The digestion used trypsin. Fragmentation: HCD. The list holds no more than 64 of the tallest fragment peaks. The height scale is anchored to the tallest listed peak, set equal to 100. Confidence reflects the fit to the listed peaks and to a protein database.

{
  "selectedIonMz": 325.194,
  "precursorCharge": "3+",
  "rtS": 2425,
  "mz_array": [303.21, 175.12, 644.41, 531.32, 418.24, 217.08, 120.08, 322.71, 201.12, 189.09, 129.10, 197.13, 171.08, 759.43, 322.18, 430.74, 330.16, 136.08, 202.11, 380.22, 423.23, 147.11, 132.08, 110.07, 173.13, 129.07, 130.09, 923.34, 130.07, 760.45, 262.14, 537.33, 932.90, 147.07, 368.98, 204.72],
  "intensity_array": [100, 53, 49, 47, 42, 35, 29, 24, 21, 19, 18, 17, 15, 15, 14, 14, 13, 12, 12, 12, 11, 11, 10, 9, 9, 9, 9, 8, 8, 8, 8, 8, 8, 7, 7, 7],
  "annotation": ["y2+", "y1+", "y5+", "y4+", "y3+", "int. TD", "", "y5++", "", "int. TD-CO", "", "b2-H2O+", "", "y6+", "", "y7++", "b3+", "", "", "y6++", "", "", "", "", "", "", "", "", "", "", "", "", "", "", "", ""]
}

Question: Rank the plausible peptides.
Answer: {"ITDLLDKR": "99%"}